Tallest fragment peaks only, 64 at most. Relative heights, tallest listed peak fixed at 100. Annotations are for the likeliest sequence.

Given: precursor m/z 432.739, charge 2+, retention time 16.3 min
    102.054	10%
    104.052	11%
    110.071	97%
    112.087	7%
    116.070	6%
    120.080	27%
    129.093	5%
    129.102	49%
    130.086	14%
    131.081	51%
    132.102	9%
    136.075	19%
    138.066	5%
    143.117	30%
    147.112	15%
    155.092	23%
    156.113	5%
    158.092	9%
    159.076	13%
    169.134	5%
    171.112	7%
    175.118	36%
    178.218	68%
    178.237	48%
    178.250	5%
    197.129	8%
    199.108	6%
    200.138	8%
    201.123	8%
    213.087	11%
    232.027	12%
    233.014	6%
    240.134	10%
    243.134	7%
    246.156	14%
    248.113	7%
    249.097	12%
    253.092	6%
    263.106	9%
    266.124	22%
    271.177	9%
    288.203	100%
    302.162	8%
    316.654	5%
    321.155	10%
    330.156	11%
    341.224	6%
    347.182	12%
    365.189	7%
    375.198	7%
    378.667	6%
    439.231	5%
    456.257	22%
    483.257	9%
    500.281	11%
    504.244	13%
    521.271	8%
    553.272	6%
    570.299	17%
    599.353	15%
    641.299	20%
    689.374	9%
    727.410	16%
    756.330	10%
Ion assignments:
| m/z | ion |
|---|---|
| 175.118 | y(1) |
| 288.203 | y(2) |
| 500.281 | y(4) |
| 599.353 | y(5) |
| 727.410 | y(6) |
| 266.124 | b(2) |
| 365.189 | b(3) |
| 158.092 | y(1)-NH3 |
| 271.177 | y(2)-NH3 |
| 483.257 | y(4)-NH3 |
| 248.113 | b(2)-H2O |
| 249.097 | b(2)-NH3 |
| 347.182 | b(3)-H2O |
| 110.071 | Imm-H |
| 112.087 | Imm-R-NH3 |
Peptide candidates: {"HQVPDLR": "almost certain, 98%"}
Mods: none; Chemical formula: C37H61N13O11; Calculated monoisotopic mass: 863.4613 Da; Cleavages seen: 5 of 6; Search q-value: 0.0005

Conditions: Sampled organism(s): Arabidopsis thaliana. Sample details: strain: Col-0; method: IP-MS, 140 min gradient, Orbitrap. The digestion used trypsin. Fragmentation method: HCD.